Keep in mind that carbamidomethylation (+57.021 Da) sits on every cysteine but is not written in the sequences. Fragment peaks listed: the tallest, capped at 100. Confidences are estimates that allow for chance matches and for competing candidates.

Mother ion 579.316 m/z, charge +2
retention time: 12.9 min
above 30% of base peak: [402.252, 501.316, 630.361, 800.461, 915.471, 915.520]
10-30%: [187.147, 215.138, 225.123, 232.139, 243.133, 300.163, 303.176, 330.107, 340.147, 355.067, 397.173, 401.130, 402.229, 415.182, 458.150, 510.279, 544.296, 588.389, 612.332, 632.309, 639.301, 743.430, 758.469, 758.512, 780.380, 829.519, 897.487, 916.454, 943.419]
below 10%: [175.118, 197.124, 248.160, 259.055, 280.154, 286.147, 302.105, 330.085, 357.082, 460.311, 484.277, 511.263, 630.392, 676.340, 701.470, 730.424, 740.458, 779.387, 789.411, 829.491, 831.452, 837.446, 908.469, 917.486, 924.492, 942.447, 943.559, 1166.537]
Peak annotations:
175.118: y1
232.139: y2
303.176: y3
402.252: y4
501.316: y5
630.361: y6
743.430: y7
800.461: y8
243.133: b2
415.182: b4
286.147: y3-NH3
897.487: y9-H2O
225.123: b2-H2O
340.147: b3-H2O
397.173: b4-H2O
639.301: b6-H2O
837.446: b8-H2O
908.469: b9-H2O
215.138: a2
Sequence: EIDGLEVVAGR
P(correct): 99%
Alternative assignments: none found
Mods: none | Molecular formula: C49H84N14O18 | Explained intensity: 45% | Precursor neutral mass: 1156.617 Da

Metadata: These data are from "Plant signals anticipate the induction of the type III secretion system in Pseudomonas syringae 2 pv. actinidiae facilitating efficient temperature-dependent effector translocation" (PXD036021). The sample was taken from Pseudomonas syringae. Digest: trypsin. MS/MS acquired on TripleTOF 5600.